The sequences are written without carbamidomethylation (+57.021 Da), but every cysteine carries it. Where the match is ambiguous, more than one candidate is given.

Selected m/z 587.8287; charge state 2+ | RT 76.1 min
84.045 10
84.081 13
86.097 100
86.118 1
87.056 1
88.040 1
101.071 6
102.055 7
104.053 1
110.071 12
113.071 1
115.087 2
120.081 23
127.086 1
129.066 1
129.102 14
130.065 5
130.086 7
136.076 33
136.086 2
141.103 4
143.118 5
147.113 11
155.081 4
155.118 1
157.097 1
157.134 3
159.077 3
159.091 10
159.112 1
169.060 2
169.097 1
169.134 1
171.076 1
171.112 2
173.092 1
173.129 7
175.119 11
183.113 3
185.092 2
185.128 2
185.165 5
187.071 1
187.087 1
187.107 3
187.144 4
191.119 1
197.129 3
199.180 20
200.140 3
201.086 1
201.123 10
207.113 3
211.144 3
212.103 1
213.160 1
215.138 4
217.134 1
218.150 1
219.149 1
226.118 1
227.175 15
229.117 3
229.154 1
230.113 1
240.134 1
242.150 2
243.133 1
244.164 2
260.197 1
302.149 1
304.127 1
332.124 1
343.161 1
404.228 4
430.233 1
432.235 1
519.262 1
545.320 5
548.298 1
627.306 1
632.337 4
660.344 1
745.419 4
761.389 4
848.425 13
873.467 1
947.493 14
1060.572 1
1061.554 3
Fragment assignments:
mz,ion
147.113,y1 +K
218.150,y2 +A
404.228,y3 +W
519.262,y4 +D
632.337,y5 +L
745.419,y6 +L
873.467,y7 +Q
1061.554,y9 +ST
201.123,b2 +IS
430.233,b4 +TQ
129.102,y1-H2O
130.086,y1-NH3
200.140,y2-H2O
183.113,b2-H2O
173.129,a2
84.045,Imm-Q-NH3
84.081,Imm-K-NH3
86.097,Imm-L/I
88.040,Imm-D
101.071,Imm-Q
159.091,Imm-W
Candidate: ISTQLLDWAK (99%)
PTMs: none; Formula: C54H87N13O16; Mass error: +3.0 ppm; Share of listed intensity explained: 45%; Source protein: Chaperonin GroEL (groEL, G9FI54); Measured neutral mass: 1173.643 Da; Specificity: one end was not made by the enzyme

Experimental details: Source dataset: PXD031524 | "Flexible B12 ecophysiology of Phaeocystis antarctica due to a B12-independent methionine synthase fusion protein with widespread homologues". The specimen is from Phaeocystis antarctica. For digestion, trypsin was used. MS/MS acquired on Q Exactive.